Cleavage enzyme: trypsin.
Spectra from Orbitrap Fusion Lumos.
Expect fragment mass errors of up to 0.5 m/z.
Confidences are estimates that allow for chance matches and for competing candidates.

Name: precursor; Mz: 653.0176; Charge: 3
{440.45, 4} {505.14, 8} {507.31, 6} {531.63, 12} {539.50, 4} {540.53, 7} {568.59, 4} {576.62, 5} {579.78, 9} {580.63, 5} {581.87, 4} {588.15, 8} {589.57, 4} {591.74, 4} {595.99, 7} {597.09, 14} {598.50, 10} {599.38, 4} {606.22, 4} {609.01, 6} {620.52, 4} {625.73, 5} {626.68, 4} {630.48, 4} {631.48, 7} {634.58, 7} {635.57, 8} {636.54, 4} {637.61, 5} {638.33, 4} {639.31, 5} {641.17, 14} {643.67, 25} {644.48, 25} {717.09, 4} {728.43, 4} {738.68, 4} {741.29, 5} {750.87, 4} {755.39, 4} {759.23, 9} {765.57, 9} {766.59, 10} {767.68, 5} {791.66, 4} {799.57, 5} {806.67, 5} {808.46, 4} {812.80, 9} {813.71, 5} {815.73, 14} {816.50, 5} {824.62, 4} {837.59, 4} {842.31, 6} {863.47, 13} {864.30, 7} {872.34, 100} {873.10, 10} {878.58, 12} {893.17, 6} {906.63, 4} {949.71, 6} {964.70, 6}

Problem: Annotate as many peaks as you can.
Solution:
* 765.57 = y(6)
* 878.58 = y(7) +L
* 949.71 = y(8) +A
* 815.73 = y(14)^2+
* 872.34 = y(15)^2+ +L
* 766.59 = b(7)
* 505.14 = b(9)^2+ +NQ
* 597.09 = b(11)^2+ +AL
* 531.63 = b(10)-H2O^2+
* 759.23 = y(13)^2+ or b(14)-H2O^2+
* 767.68 = b(7) isotope

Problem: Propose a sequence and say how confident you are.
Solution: TLLITHSNQALNDLFEK [99%]

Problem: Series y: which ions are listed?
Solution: y6, y7, y8, y14 and y15.

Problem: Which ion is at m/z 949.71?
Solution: At m/z 949.71 the ion is y(8), which denotes the last 8 residues (ALNDLFEK), charge 1+.

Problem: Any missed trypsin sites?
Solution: Missed sites: 0.

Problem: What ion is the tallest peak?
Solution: The peak at m/z 872.34 comes from y(15)^2+, that is, the last 15 residues (LITHSNQALNDLFEK), charge 2+.